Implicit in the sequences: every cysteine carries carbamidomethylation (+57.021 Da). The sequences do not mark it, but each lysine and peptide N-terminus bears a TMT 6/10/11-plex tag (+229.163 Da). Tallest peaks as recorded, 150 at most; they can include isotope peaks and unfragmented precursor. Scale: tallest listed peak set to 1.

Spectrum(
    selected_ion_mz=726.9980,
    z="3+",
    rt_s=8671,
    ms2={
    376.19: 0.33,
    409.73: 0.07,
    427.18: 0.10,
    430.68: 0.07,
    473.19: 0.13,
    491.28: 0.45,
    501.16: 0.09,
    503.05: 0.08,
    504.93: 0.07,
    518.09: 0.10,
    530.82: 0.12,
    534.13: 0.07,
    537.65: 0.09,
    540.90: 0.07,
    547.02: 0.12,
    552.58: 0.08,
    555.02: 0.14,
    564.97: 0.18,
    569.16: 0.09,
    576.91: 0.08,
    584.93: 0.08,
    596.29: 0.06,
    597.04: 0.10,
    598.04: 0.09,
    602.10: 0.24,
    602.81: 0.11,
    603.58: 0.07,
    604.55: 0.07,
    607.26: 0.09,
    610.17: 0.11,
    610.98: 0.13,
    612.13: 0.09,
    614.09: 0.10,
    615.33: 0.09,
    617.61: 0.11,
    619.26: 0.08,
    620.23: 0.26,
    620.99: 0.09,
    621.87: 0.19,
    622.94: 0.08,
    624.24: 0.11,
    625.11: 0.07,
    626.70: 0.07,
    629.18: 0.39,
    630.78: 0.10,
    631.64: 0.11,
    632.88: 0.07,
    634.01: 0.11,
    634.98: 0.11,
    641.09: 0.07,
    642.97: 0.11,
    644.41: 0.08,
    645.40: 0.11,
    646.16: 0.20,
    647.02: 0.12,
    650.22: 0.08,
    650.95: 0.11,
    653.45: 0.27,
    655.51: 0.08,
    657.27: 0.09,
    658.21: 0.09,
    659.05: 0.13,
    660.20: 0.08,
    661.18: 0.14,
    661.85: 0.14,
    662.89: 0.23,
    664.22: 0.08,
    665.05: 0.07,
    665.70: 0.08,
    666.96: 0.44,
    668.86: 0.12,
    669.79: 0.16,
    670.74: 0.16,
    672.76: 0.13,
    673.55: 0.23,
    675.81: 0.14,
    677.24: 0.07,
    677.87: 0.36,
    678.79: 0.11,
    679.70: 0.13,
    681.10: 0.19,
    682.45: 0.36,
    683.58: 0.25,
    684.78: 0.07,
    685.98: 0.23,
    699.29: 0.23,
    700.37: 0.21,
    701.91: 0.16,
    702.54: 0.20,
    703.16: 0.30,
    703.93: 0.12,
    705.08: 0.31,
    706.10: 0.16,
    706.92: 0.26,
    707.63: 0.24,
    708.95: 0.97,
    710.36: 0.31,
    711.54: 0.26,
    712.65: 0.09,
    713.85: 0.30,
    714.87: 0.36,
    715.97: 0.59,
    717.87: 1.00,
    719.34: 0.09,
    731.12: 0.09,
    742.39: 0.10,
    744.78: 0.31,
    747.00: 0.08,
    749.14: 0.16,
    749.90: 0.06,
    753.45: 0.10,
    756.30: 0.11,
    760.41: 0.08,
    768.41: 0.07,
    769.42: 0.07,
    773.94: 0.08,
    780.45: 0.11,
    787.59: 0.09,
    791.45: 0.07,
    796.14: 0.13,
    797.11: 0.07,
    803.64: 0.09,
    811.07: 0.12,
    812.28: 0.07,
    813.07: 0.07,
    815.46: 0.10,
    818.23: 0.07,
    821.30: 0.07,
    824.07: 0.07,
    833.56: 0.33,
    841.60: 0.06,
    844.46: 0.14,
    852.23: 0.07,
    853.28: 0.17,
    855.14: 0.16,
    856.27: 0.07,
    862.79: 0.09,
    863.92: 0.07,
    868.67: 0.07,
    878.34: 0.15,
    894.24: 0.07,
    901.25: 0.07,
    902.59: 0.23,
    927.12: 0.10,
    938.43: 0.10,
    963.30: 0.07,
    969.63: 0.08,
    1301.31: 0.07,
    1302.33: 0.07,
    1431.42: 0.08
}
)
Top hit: DIDLFGS(ph)DEEEEDK (0.90)
Chemical formula: C84[13C]8H142N17[15N]2O39P | Precursor mass error: +2.9 ppm | Matched intensity: 14% | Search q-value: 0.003 | Neutral mass: 2177.972 Da
Assigned peaks: 376.19 -> y1; 491.28 -> y2; 596.29 -> y8-H3PO4 2+; 620.23 -> y3; 645.40 -> y8 2+; 666.96 -> b10-H3PO4 2+; 715.97 -> b10 2+; 780.45 -> b11 2+; 833.56 -> b5; 878.34 -> y5; 902.59 -> b13 2+

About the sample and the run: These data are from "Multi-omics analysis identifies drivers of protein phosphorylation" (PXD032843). Sample species: Mus musculus. Conditions of this sample: strain: Collaborative Cross strains (mixed in multiplex); material: liver; treatment: fasted 6 hours; extract: Fe-NTA phosphopeptide enrichment; multiplexed samples: male and female mice of 58 Collaborative Cross strains plus pooled reference. enzyme=trypsin. Precursor fragmentation: CID. Fragment m/z values are accurate only to about 0.5.